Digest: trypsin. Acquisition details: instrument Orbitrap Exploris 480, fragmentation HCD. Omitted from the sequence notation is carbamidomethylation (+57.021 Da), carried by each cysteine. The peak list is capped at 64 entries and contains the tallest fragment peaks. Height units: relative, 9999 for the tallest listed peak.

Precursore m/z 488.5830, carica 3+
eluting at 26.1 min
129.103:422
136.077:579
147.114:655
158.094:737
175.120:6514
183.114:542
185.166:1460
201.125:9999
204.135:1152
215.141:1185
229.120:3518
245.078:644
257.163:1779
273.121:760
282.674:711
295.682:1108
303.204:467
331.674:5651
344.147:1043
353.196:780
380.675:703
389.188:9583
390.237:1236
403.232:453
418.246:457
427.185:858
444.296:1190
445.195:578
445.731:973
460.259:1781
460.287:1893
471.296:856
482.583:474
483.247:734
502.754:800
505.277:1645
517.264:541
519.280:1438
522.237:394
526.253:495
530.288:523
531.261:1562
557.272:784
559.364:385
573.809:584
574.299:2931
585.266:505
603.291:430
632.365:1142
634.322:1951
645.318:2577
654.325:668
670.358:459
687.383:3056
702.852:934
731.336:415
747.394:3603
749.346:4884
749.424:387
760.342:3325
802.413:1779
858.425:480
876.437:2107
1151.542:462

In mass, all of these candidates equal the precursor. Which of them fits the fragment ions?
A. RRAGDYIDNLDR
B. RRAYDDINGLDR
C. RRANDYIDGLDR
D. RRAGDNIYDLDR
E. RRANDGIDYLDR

RRAYDDINGLDR, option B.

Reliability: 99%
Peaks accounted for:
136.077  imm. Y
158.094  y1-NH3
175.120  y1
201.125  DI-CO internal
229.120  DI internal
273.121  y2-NH3
331.674  b5++
344.147  DDI internal
380.675  b6-NH3++
389.188  b6++
403.232  y3
445.731  b7++
460.259  y4
482.583  precursor-H2O+++
502.754  b8++
530.288  b4-NH3
531.261  b9++
557.272  y5-NH3
574.299  y5
645.318  b11++
654.325  y11++
670.358  y6-NH3
687.383  y6
760.342  b6-NH3
802.413  y7
1151.542  y10